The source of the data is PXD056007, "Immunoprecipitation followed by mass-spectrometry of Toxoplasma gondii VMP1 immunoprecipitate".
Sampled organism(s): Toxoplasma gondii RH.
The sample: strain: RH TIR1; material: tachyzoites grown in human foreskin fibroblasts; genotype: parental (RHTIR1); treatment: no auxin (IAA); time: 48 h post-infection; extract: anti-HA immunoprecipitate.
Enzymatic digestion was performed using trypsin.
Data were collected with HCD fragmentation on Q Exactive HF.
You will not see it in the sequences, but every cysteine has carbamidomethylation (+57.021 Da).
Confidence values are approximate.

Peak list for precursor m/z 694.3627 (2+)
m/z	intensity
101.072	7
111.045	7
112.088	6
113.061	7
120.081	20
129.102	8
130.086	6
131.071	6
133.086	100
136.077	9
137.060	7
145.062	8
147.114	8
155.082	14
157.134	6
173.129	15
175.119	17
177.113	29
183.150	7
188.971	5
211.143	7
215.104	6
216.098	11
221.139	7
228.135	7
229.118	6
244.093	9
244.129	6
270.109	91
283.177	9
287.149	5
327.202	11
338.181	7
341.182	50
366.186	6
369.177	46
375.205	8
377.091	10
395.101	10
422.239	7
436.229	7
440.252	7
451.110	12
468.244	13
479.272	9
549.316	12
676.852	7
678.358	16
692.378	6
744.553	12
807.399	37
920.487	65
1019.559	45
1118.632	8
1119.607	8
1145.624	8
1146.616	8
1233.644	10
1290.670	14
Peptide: PGDVVIEELFNR
Confidence: 0.99
PTMs: none; Theoretical neutral mass: 1386.7143 Da; Mass error: -2.5 ppm; Share of listed intensity explained: 54%; Bond coverage: 10 of 11; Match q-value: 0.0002; Measured neutral mass: 1386.711 Da; Specificity: one end was not made by the enzyme; Residues the ladder does not order: F10-N11
Fragment matches:
101.072	7	n/a
111.045	7	n/a
112.088	6	imm R-17
113.061	7	n/a
120.081	20	imm F
129.102	8	n/a
130.086	6	n/a
131.071	6	n/a
133.086	100	n/a
136.077	9	n/a
137.060	7	n/a
145.062	8	n/a
147.114	8	n/a
155.082	14	b2
157.134	6	n/a
173.129	15	n/a
175.119	17	y1
177.113	29	n/a
183.150	7	n/a
188.971	5	n/a
211.143	7	n/a
215.104	6	int(DV)
216.098	11	n/a
221.139	7	n/a
228.135	7	n/a
229.118	6	n/a
244.093	9	n/a
244.129	6	n/a
270.109	91	b3
283.177	9	n/a
287.149	5	n/a
327.202	11	n/a
338.181	7	n/a
341.182	50	a4
366.186	6	n/a
369.177	46	b4
375.205	8	int(LFN)
377.091	10	n/a
395.101	10	n/a
422.239	7	n/a
436.229	7	y3
440.252	7	a5
451.110	12	n/a
468.244	13	b5
479.272	9	n/a
549.316	12	y4
676.852	7	n/a
678.358	16	y5
692.378	6	n/a
744.553	12	n/a
807.399	37	y6
920.487	65	y7
1019.559	45	y8
1118.632	8	y9
1119.607	8	n/a
1145.624	8	n/a
1146.616	8	n/a
1233.644	10	y10
1290.670	14	y11